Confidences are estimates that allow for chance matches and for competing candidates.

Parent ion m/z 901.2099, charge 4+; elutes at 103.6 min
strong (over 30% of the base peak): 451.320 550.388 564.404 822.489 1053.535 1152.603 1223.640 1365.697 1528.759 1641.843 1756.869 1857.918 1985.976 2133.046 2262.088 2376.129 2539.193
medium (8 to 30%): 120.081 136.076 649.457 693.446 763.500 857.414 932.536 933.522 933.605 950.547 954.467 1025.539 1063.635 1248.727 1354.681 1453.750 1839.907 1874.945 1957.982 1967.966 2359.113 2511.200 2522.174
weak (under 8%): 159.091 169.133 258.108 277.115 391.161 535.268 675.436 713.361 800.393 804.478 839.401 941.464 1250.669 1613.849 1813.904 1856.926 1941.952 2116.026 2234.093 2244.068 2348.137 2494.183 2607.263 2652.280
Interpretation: (tmtpro)-DDSYRPIVDYIDTQFENYLQEELK(tmtpro), secure
Chemical formula: C150[13C]14H247N33[15N]4O53; Calculated mass: 3600.8121 Da; Precursor error: -0.4 ppm; Explained intensity: 71%; Cleavages seen: 18 of 23; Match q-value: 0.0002; Taxon: Rattus norvegicus; Residues the ladder does not order: D1-D2, S3-R5, P6-V8
Ion assignments: 1985.976 b(14) | 1756.869 b(12) | 451.320 y(1) | 2376.129 b(17) | 2539.193 b(18) | 1641.843 b(11) | 1528.759 b(10) | 2262.088 b(16) | 1365.697 b(9) | 564.404 y(2) | 2133.046 b(15) | 822.489 y(4) | 1857.918 b(13) | 693.446 y(3) | 1967.966 b(14)-18 | 136.076 imm. Y | 950.547 y(5) | 120.081 imm. F | 1957.982 a(14) | 1839.907 b(13)-18 | 1063.635 y(6) | 2359.113 b(17)-17 | 933.522 y(5)-17 | 2511.200 a(18) | 2522.174 b(18)-17 | 932.536 y(5)-18 | 1250.669 b(8) | 535.268 b(2) | 804.478 y(4)-18 | 2244.068 b(16)-18 | 941.464 b(5) | 2652.280 b(19) | 1613.849 a(11) | 2234.093 a(16) | 258.108 int. QE | 675.436 y(3)-18 | 2116.026 b(15)-17 | 391.161 int. FEN | 2348.137 a(17)

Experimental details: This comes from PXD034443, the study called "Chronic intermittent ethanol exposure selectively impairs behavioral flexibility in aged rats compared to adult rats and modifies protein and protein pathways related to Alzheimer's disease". The sample comes from Rattus norvegicus. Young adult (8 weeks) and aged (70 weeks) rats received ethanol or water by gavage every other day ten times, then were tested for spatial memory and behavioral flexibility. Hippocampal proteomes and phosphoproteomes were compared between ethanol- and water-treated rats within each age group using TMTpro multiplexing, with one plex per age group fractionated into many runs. Sample details: material: hippocampus; time: aged (70 weeks old at start); tmt mix: ethanol gavage and water gavage rats; fraction: 20. The proteins were cleaved with trypsin. Acquisition was done on Q Exactive HF.